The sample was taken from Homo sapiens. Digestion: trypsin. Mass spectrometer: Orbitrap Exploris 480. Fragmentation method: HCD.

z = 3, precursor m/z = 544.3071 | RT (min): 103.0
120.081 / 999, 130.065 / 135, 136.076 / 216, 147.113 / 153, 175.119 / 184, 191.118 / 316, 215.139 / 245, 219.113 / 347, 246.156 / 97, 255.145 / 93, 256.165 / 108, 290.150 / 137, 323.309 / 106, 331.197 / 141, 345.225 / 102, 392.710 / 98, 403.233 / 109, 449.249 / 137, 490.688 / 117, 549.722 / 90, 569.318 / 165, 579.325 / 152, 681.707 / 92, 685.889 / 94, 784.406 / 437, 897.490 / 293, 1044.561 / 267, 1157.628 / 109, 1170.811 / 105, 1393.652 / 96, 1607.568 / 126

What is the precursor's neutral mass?
Applying (m/z − 1.00728) × 3 yields 1629.899 Da.

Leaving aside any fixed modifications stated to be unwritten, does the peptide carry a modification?
Negative.

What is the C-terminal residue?
Arginine, R.

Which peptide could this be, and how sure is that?
FAAAILFLSQSHVAR 99%

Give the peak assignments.
120.08,F immonium
175.12,y_1
191.12,a_2
219.11,b_2
246.16,y_2
256.17,internal AAI
290.15,b_3
345.23,y_3
392.71,y_7^2
449.25,y_8^2
569.32,y_5
579.33,y_10^2
784.41,y_7
897.49,y_8
1044.56,y_9

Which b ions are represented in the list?
b2 and b3.

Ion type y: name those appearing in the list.
y1, y2, y3, y5, y7, y8, y9 and y10.

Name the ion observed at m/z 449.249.
For m/z 449.249, the assignment is y_8^2: the last 8 residues (LSQSHVAR), charge 2+.